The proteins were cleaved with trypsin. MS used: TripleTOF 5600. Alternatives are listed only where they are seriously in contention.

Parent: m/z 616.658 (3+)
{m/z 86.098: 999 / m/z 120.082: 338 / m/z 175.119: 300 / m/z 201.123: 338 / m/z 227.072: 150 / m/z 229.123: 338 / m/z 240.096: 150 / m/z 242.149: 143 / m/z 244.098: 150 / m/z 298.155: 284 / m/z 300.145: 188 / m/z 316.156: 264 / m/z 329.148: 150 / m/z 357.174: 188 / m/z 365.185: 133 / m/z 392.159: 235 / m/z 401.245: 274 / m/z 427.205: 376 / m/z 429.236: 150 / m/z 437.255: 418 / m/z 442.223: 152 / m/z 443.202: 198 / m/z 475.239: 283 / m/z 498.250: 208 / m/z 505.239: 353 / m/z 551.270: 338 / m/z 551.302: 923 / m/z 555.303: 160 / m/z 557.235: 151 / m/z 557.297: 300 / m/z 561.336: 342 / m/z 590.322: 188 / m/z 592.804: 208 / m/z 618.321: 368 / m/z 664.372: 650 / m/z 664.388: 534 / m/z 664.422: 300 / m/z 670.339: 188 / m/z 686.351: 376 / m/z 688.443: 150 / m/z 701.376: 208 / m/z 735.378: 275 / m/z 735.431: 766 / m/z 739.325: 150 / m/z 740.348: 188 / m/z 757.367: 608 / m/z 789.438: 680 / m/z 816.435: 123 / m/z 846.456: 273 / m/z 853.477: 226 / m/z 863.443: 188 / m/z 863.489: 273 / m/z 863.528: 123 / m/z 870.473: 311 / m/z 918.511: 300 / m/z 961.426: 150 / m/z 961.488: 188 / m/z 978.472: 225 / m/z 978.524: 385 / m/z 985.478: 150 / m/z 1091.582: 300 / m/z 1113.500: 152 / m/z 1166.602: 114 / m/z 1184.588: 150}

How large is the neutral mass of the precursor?
1846.952 Da; that is (m/z − 1.00728) times 3.

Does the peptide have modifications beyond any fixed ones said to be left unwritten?
No modification to report.

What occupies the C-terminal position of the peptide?
Arginine [R].

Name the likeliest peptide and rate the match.
LSDLQEALDQALNYVR
Estimated probability: 99%
Also possible: n/a

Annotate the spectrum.
y1 175.12, y3 437.26, y4 551.30, y5 664.37, y6 735.43, y7 863.49, y8 978.52, y9 1091.58, b2 201.12, b3 316.16, b4 429.24, b5 557.30, b6 686.35, b7 757.37, b8 870.47, b9 985.48, b11 1184.59, y7-NH3 846.46, y8-NH3 961.49, y12-H2O 2+ 701.38, b7-NH3 740.35, a4 401.25, QEA internal 329.15, imm L/I 86.10

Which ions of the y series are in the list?
y1, y3, y4, y5, y6, y7, y8 and y9.

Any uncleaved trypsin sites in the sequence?
No site was missed.